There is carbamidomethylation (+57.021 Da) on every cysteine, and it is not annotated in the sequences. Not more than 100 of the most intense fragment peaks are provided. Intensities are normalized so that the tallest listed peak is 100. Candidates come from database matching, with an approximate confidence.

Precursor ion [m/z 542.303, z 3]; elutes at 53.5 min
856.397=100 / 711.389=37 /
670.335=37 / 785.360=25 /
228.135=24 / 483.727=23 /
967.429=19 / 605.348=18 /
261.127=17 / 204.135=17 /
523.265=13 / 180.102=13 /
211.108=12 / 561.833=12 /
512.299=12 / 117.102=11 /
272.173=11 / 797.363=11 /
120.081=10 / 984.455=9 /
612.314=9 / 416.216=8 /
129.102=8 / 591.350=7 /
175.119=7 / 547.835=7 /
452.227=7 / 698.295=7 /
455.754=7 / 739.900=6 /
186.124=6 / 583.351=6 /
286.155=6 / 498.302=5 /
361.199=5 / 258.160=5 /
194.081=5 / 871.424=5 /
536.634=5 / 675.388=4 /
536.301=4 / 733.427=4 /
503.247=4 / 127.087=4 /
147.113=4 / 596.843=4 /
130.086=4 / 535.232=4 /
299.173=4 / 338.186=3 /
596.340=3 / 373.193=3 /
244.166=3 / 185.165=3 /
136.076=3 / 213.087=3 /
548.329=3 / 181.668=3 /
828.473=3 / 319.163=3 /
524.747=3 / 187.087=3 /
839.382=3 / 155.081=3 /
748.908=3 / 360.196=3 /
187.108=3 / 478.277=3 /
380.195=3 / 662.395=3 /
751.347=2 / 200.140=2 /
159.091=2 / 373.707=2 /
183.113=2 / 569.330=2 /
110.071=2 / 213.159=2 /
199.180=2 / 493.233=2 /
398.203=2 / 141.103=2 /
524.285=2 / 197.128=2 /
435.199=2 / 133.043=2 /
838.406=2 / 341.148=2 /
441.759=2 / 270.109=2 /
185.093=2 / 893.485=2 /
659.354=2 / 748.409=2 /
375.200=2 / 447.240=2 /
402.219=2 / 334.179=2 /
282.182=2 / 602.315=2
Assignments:
| m/z | ion |
|---|---|
| 120.08 | immonium F |
| 129.10 | y1-H2O |
| 130.09 | y1-NH3 |
| 147.11 | y1 |
| 186.12 | y2-H2O |
| 187.11 | y2-NH3 |
| 204.14 | y2 |
| 270.11 | int. PDG |
| 319.16 | y3 |
| 338.19 | b6-NH3++ |
| 373.71 | b7-NH3++ |
| 380.20 | int. PPGQ |
| 398.20 | y4-H2O |
| 416.22 | y4 |
| 447.24 | b8-NH3++ |
| 455.75 | b8++ |
| 503.25 | y5 |
| 512.30 | b9++ |
| 536.30 | prec-H2O+++ |
| 536.63 | prec-NH3+++ |
| 561.83 | b10++ |
| 596.34 | b11-H2O++ |
| 596.84 | b11-H2O++ isotope |
| 602.32 | y6 |
| 605.35 | b11++ |
| 711.39 | b13++ |
| 739.90 | b14++ |
| 893.49 | b8-NH3 |
Candidate sequences:
1) RRPPGQAFLVSPDGK (very high, 99%)
Elemental formula: C72H117N23O20 | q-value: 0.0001 | Protein match: ESX-1 secretion system protein EccCb1 (eccCb1, P9WNB1) | Location: 555-569 | Organism: Mycobacterium tuberculosis
Likely interfering peptide: VQADFANYR (2+, m/z 542.26): y1 175.12, b2 228.14, b3 299.17, y3 452.23, y4 523.27, y5 670.34, y6 785.36, y7 856.40, y8 984.46

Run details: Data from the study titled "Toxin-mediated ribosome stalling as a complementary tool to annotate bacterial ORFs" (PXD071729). Sample source (organism): Mycobacterium tuberculosis H37Rv. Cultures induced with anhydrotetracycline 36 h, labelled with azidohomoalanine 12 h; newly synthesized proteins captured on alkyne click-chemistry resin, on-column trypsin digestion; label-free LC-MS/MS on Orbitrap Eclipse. Digested with trypsin. The spectra were recorded on Orbitrap Eclipse.